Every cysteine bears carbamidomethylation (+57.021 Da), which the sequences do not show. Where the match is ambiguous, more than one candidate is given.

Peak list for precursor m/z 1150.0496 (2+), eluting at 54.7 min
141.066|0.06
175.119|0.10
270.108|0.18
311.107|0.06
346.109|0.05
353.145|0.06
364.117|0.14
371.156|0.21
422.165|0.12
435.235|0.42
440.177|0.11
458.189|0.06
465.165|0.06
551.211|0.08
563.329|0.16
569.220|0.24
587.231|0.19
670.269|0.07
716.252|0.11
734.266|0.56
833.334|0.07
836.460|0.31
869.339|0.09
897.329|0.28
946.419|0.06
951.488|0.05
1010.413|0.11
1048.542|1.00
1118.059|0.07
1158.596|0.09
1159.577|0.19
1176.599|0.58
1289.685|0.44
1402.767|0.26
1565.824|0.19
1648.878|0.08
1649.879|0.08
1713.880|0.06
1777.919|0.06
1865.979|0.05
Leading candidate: (ac)-GGETSEMYLIQPDSSVKPYR
Certainty: 99%
Monoisotopic mass: 2298.0838 Da
Mass error: +0.4 ppm
Matched intensity: 69%
Backbone bonds with an ion: 10 of 19
Protein: Fibrinogen beta chain (FGB, P02675)
Residues: 248-267
Taxon: Homo sapiens
Precursor neutral mass: 2298.085 Da
Order taken from the database: G1-M7, S14-V16, P18-Y19
Matched peaks:
- 175.119: y1+
- 435.235: y3+
- 563.329: y4+
- 716.252: b7-H2O+
- 734.266: b7+
- 836.460: y7+
- 869.339: a8+
- 897.329: b8+
- 951.488: y8+
- 1010.413: b9+
- 1048.542: y9+
- 1158.596: y10-H2O+
- 1159.577: y10-NH3+
- 1176.599: y10+
- 1289.685: y11+
- 1402.767: y12+
- 1565.824: y13+

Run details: Sample from Homo sapiens. Experimental condition: clinical group: histologically normal; time: adult; material: natural killer cells; extract: SDS-PAGE gel protein fractionation; method: gel fractionation, LTQ Orbitrap Elite; fraction: 01. Protein digestion was performed with trypsin. Precursor fragmentation: HCD.